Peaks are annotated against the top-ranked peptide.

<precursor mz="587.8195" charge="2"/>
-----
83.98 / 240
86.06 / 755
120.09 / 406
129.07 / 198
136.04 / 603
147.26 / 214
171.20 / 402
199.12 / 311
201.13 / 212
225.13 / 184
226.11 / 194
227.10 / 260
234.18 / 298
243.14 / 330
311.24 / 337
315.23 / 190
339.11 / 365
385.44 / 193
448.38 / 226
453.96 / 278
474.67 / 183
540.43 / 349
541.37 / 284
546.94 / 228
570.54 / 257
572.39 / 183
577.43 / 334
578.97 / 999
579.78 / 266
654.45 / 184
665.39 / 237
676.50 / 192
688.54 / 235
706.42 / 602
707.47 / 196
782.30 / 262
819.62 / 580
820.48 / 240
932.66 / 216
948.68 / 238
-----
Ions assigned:
m/z 86.06: immonium L/I
m/z 129.07: y1-H2O
m/z 147.26: y1
m/z 225.13: b2-H2O
m/z 226.11: b2-NH3
m/z 234.18: y2
m/z 243.14: b2
m/z 448.38: y4
m/z 577.43: y5
m/z 578.97: p-H2O²⁺
m/z 706.42: y6
m/z 707.47: y6 13C
m/z 819.62: y7
m/z 820.48: y7 13C
m/z 932.66: y8
Proposed sequence: QNILEETLSK
Confidence: high
Formula: C50H87N13O19
Calculated mass: 1173.6241 Da
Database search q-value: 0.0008
Protein's organism: Toxoplasma gondii
Measured neutral mass: 1173.624 Da
Order not fixed by the main ion series: Q1-N2, T7-L8

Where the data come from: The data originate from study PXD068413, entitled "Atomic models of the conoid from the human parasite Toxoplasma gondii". The sample analysed here came from Toxoplasma gondii. Digestion: trypsin. Instrument | Orbitrap Eclipse. Expect fragment mass errors of up to 0.5 m/z.